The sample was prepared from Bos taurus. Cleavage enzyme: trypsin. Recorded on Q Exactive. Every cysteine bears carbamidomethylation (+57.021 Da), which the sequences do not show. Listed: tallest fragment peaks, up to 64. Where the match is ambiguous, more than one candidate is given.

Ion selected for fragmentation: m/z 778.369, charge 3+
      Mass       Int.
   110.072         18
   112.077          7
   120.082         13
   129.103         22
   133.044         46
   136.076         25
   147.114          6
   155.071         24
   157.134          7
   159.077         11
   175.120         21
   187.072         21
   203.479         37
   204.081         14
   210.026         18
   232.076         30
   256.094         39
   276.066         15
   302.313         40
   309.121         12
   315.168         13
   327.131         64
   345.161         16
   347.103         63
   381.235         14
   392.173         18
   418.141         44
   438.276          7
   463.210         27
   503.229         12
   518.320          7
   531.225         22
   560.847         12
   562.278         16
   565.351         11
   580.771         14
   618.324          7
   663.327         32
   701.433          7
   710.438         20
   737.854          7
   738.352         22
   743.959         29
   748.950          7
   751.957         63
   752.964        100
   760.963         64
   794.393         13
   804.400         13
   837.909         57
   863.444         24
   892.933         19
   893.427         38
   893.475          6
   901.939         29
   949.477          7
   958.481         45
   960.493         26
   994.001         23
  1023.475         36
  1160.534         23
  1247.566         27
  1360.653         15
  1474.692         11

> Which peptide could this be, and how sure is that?
* ADCALQSLNLSHCSLTVAGCR - 0.99

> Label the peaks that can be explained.
* 175.12 = y1
* 392.17 = y3
* 463.21 = y4
* 562.28 = y5
* 663.33 = y6
* 863.44 = y8
* 1023.48 = y9
* 1160.53 = y10
* 580.77 = y10++
* 1247.57 = y11
* 1360.65 = y12
* 1474.69 = y13
* 737.85 = y13++
* 794.39 = y14++
* 837.91 = y15++
* 901.94 = y16++
* 958.48 = y17++
* 994.00 = y18++
* 187.07 = b2
* 347.10 = b3
* 418.14 = b4
* 531.23 = b5
* 892.93 = y16-H2O++
* 893.43 = y16-NH3++
* 949.48 = y17-H2O++
* 159.08 = a2
* 503.23 = a5
* 204.08 = int. CA-CO
* 232.08 = int. CA
* 276.07 = int. DC
* 315.17 = int. SLN
* 345.16 = int. CAL
* 110.07 = Imm-H
* 133.04 = Imm-C(cam)